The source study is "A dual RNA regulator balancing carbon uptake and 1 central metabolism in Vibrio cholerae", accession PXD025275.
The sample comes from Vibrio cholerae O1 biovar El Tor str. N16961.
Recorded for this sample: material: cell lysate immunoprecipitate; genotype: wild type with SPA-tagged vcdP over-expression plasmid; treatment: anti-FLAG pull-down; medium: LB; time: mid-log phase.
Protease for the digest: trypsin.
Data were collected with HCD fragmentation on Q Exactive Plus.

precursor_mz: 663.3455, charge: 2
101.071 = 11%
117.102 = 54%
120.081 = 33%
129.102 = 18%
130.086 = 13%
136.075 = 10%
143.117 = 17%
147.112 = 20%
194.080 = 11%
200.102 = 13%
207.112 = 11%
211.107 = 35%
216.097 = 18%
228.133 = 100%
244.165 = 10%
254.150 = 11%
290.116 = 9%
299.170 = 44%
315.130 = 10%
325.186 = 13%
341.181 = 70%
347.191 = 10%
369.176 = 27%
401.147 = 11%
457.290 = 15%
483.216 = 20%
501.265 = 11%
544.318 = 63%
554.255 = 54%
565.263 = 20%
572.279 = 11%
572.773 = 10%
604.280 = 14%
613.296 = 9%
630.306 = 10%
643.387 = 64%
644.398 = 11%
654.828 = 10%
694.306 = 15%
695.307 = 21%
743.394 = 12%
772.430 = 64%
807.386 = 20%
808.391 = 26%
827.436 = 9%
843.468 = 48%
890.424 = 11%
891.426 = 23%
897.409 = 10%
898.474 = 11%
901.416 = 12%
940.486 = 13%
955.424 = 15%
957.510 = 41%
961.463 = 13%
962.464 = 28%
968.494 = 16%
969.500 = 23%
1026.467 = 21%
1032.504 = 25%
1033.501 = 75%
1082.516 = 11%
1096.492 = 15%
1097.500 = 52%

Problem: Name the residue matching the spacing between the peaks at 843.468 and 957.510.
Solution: Between the peaks lies a gap of 114.042, matching asparagine (N), for which the residue mass is 114.043.

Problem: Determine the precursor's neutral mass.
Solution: 1324.676 Da, from (m/z − 1.00728) × 2.

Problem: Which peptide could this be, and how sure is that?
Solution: [Gln->pyro-Glu]-QSGINAEVSGRPK, near certain

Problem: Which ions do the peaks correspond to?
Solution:
147.112: y1
244.165: y2
457.290: y4
544.318: y5
643.387: y6
772.430: y7
843.468: y8
957.510: y9
369.176: b4
483.216: b5
554.255: b6
1082.516: b11
129.102: y1-H2O
130.086: y1-NH3
940.486: y9-NH3
341.181: a4
654.828: precursor-NH3^2
299.170: internal INA
315.130: internal NAE
101.071: Q immonium

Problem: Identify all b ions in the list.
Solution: b4, b5, b6 and b11.

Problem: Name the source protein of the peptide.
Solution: GTP pyrophosphokinase (VC_2451, H9L4Q9), residues 241 to 253.

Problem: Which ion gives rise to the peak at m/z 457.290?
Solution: You are looking at y4 at m/z 457.290, which corresponds to the last 4 residues (GRPK), charge 1+.